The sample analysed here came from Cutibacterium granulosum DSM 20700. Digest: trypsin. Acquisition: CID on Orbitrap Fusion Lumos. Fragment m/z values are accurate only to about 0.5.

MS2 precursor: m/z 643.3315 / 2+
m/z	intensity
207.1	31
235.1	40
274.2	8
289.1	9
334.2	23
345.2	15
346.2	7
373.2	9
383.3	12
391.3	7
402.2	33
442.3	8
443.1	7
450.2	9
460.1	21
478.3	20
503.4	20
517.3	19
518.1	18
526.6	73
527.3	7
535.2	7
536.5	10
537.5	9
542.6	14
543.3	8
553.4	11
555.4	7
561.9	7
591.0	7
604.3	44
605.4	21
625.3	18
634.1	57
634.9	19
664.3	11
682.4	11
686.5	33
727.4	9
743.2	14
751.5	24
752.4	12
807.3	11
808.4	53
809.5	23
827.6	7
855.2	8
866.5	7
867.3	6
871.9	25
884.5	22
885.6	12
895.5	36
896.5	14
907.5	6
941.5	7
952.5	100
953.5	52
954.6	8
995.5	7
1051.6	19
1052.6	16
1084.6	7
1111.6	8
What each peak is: 274.2 y2 +VR, 345.2 y3 +A, 402.2 y4 +G, 503.4 y5 +T, 604.3 y6 +T, 751.5 y7 +F, 808.4 y8 +G, 895.5 y9 +S, 952.5 y10 +G, 1051.6 y11 +V, 526.6 y11 2+, 235.1 b2 +SF, 334.2 b3 +V, 391.3 b4 +G, 478.3 b5 +S, 535.2 b6 +G, 682.4 b7 +F, 884.5 b9 +TT, 941.5 b10 +G, 1111.6 b12 +AV, 591.0 y12-H2O 2+, 373.2 b4-H2O, 517.3 b6-H2O, 664.3 b7-H2O, 866.5 b9-H2O, 995.5 b11-NH3, 207.1 a2, 450.2 a5, 634.1 precursor-H2O 2+, 605.4 y6 M+1, 752.4 y7 M+1, 809.5 y8 M+1, 885.6 b9 M+1, 896.5 y9 M+1, 953.5 y10 M+1, 1052.6 y11 M+1
Potential peptides: {"SFVGSGFTTGAVR": "99%"}
Mods: none; Molecular formula: C57H88N16O18; Matched intensity: 73%; Bonds covered: 11 of 12; Order not fixed by the main ion series: S1-F2